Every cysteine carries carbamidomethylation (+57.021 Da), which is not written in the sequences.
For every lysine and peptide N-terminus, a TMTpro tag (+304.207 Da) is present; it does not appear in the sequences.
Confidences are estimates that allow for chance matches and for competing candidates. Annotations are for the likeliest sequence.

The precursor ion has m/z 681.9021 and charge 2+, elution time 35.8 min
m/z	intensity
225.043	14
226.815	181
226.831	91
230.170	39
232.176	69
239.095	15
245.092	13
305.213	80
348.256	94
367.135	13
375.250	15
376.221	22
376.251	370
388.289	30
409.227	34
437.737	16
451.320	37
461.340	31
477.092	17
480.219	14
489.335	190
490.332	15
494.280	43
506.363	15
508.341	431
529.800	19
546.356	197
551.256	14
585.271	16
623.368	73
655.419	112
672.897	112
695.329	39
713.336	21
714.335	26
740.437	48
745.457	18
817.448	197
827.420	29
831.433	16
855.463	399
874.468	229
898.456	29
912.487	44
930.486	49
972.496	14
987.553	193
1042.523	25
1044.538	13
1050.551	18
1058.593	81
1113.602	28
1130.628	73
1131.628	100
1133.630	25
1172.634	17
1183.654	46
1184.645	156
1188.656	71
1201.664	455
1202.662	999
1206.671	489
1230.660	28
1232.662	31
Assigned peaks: 305.213: whole tag; 348.256: a1; 367.135: GHGD internal; 376.251: b1; 409.227: y5(2+); 437.737: y6(2+); 451.320: y1; 461.340: a2; 489.335: b2; 490.332: y2-H2O; 494.280: y7(2+); 508.341: y2; 546.356: b3; 623.368: y3; 672.897: precursor-H2O(2+); 740.437: b5; 817.448: y5; 855.463: b6; 874.468: y6; 912.487: b7; 987.553: y7
Candidate sequences: {"ALGHGDGK": "99%"}
Modifications: only the fixed ones
Chemical formula: C47[13C]14H101N13[15N]4O17
Calculated mass: 1361.7912 Da
Precursor error: -1.2 ppm
Intensity explained: 44%
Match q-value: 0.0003

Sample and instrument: Cleaved with trypsin. Source instrument: Orbitrap Fusion Lumos.